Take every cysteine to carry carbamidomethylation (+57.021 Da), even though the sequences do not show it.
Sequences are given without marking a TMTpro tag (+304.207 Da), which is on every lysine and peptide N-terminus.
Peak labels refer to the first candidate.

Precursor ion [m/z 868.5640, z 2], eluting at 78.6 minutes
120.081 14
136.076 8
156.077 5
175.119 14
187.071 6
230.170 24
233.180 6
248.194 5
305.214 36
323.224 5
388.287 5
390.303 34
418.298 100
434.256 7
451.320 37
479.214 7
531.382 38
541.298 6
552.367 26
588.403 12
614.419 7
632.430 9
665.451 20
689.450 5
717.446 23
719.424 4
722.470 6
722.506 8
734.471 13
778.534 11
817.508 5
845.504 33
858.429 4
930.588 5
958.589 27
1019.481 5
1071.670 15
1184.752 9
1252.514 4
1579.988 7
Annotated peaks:
451.320	y1 +K
552.367	y2 +T
665.451	y3 +L
778.534	y4 +I
418.298	b1 +L
531.382	b2 +L
588.403	b3 +G
717.446	b4 +E
845.504	b5 +Q
958.589	b6 +I
1071.670	b7 +I
1184.752	b8 +L
390.303	a1
689.450	a4
817.508	a5
930.588	a6
187.071	int(GE)
305.214	cleaved tag
Candidate: LLGEQIILTK, firm, 99%
Molecular formula: C68[13C]14H144N14[15N]4O21
Calculated mass: 1735.1105 Da
Matched intensity: 72%
Cleavages seen: 9 of 9
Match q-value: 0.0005
Neutral mass: 1735.113 Da

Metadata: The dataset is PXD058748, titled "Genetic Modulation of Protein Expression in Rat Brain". Species sampled: Rattus norvegicus. Conditions of this sample: material: whole brain. The peptides come from proteins digested with trypsin. For these measurements the instrument was Orbitrap Fusion and fragmentation was done by HCD.